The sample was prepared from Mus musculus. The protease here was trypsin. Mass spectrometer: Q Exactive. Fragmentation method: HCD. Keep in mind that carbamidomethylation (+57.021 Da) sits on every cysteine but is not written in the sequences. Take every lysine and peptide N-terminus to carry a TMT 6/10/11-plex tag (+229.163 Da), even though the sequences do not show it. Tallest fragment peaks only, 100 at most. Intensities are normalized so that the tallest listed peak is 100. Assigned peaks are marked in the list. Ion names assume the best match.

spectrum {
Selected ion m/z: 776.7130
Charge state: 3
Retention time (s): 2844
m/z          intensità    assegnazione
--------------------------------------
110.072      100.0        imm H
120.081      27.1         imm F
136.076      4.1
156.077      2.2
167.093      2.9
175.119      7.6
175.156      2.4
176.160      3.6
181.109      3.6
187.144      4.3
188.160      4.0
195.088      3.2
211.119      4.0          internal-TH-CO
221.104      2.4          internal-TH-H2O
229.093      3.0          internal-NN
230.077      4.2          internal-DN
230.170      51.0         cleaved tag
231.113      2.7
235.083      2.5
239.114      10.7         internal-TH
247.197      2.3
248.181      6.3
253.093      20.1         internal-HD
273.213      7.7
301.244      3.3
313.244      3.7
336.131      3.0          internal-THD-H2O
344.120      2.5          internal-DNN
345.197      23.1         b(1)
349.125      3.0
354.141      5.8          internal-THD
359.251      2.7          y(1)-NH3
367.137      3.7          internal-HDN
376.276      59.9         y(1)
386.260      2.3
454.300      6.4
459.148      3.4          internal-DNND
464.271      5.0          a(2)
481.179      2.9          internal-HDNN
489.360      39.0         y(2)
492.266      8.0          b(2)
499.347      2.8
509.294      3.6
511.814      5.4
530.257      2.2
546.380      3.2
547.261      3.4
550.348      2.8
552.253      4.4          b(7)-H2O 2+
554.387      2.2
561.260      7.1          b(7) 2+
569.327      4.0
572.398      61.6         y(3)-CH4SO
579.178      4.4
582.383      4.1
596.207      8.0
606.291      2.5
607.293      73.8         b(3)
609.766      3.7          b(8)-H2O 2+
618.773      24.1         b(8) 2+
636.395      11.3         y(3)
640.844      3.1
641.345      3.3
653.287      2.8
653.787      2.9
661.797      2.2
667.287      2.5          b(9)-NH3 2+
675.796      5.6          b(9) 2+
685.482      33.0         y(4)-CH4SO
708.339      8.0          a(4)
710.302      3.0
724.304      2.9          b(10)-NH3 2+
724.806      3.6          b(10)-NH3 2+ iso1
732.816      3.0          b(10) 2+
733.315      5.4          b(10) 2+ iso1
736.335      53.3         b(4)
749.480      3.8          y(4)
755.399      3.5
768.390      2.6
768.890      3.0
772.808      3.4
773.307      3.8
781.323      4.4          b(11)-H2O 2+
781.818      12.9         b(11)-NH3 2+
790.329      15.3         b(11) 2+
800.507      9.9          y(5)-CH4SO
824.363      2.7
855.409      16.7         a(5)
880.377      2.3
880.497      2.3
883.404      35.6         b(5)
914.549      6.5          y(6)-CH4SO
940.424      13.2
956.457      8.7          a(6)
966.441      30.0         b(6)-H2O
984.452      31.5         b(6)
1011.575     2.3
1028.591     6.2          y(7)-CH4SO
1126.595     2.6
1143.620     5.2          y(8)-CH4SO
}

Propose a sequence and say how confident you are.
DFDEFTHDNNDIM(ox)LK, probability 0.99

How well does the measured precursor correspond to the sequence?
The calculated m/z is 776.7121, so the error is +1.1 ppm.

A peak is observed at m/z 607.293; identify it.
m/z 607.293 is identified as b(3), representing the first 3 residues (DFD), charge 1+.

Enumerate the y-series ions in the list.
y1, y2, y3 and y4.

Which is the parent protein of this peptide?
RIKEN cDNA 2700097O09 gene (2700097O09Rik, Q6PGK3), residues 34 to 48.